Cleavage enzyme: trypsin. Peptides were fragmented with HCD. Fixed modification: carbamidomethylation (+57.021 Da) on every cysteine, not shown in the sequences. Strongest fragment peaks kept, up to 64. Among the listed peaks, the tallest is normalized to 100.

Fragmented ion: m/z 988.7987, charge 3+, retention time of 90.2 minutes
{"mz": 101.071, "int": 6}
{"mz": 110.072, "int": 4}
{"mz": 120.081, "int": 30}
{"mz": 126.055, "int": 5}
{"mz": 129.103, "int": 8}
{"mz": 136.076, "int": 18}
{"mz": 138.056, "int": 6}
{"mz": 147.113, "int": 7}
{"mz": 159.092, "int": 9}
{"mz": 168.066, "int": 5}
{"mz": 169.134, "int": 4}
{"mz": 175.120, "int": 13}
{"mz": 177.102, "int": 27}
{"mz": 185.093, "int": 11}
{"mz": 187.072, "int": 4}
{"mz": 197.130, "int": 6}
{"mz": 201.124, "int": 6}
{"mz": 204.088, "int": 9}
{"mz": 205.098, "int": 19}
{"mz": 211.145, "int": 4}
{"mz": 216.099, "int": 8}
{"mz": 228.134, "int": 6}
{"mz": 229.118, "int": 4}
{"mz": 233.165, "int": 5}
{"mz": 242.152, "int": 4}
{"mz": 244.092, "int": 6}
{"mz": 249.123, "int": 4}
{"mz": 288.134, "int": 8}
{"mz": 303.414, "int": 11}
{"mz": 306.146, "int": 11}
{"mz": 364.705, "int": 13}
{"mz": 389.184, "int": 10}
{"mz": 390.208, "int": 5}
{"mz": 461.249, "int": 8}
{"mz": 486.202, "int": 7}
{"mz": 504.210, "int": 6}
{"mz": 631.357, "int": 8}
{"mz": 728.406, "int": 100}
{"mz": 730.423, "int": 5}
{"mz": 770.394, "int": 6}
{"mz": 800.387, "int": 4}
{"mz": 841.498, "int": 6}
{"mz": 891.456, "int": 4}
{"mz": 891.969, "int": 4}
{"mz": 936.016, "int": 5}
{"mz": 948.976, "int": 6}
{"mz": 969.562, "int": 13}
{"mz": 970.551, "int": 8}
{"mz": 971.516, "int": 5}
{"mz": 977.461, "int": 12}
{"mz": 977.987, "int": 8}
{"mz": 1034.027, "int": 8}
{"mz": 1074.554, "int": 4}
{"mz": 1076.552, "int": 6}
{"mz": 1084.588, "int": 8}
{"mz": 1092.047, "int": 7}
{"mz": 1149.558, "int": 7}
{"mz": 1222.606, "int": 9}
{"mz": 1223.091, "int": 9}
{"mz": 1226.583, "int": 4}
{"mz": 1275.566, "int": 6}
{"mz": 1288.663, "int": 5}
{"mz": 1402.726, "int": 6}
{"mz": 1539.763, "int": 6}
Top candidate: not identified
Neutral mass: 2963.374 Da